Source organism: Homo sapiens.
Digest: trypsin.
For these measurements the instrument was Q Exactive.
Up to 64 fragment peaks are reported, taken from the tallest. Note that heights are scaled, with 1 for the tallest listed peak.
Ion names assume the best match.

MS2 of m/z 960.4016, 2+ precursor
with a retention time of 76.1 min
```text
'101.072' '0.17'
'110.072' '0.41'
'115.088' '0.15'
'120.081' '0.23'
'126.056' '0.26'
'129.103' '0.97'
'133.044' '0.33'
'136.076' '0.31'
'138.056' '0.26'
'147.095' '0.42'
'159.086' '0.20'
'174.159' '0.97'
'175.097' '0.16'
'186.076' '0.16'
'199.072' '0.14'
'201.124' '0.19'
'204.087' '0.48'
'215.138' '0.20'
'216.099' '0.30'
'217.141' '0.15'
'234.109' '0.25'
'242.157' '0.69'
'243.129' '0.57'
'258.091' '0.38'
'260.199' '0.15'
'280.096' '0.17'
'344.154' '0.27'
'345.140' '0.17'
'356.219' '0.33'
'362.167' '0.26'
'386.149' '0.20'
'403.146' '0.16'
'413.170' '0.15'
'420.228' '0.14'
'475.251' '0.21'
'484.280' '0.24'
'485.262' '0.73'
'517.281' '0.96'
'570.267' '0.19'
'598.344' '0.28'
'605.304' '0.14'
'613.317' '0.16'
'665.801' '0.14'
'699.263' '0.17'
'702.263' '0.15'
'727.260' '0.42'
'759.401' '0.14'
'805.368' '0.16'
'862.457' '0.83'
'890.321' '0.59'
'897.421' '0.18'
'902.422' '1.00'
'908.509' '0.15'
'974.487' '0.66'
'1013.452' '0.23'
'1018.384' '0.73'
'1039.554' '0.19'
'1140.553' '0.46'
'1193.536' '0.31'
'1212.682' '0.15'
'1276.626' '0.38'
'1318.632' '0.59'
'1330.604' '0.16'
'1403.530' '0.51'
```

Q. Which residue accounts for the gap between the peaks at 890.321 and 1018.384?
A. For a gap of 128.063, the match is glutamine (Q), with residue mass 128.059.

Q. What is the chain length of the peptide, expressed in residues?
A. Its length is 16 residues.

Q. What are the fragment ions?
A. y2 260.199, y3 420.228, y4 517.281, y7 805.368, y8 902.422, y10 1193.536, y11 1330.604, y11++ 665.801, b6 727.260, b7 890.321, b8 1018.384, b12 1403.530, b12++ 702.263, y1-H2O 129.103, y9-NH3 1013.452, a6 699.263, internal QPC(cam) 386.149, Imm-Q 101.072, Imm-H 110.072, Imm-C(cam) 133.044, Imm-Y 136.076

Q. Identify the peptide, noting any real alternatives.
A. {"GGC(cam)EWHYQPC(cam)GAPC(cam)LK": "secure"}

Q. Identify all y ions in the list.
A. y2, y3, y4, y7, y8, y10 and y11.

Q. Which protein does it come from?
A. Mucin-5B (MUC5B, Q9HC84), residues 1162 to 1177.

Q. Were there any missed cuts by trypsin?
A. None were missed.